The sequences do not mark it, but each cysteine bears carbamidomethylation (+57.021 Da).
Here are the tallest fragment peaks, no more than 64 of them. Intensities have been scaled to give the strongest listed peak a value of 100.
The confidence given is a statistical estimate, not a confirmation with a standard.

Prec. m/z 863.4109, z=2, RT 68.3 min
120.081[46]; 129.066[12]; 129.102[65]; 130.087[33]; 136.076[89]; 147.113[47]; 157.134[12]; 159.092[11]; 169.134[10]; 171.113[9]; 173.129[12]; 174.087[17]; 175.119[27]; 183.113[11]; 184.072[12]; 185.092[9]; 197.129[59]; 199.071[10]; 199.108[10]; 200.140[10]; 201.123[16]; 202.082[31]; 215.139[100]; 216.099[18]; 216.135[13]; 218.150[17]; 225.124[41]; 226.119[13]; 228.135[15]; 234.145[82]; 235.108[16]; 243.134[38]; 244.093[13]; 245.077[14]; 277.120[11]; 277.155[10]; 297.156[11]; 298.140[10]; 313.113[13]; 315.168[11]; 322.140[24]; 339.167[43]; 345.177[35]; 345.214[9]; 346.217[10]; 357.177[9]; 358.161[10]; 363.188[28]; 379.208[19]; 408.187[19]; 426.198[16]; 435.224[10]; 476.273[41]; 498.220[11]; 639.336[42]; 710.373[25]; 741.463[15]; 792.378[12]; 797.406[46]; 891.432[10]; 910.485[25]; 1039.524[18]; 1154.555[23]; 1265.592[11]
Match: ELNSQDELSAYLESK (99%)
Error: -1.9 ppm
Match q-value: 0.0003
From protein: Lipoprotein, putative (TDE_1656, Q73M54)
Organism: Treponema denticola
Peak assignments:
mz,ion
129.10,y1-18
130.09,y1-17
136.08,immonium Y
147.11,y1
173.13,int(LS-28)
174.09,int(NS-28)
183.11,int(LS-18)
184.07,int(NS-18)
200.14,int(LN-28)
201.12,int(LS)
202.08,int(NS)
215.14,a2
216.10,int(SQ)
216.14,y2-18
225.12,b2-18
228.14,int(LN)
234.15,y2
235.11,int(AY)
243.13,b2
244.09,int(QD)
245.08,int(DE)
277.16,int(YL)
297.16,int(LNS-18)
315.17,int(LNS)
322.14,int(SAY)
339.17,b3-18
345.18,y3-18
357.18,b3
358.16,int(DEL)
363.19,y3
426.20,b4-18
435.22,int(LSAY)
476.27,y4
639.34,y5
710.37,y6
797.41,y7
910.49,y8
1039.52,y9
1154.56,y10
1265.59,y11-17

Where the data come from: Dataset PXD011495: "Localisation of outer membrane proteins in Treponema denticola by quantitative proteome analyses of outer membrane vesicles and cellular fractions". Organism(s): Treponema denticola ATCC 35405. Label-free proteomics of Treponema denticola outer membrane vesicles and cellular fractions to localise outer membrane proteins and lipoproteins. Whole cell samples are compared with other fractions across replicates. Sample details: strain: ATCC 35405. Proteins were proteolysed with trypsin. The mass spectrometer was Q Exactive.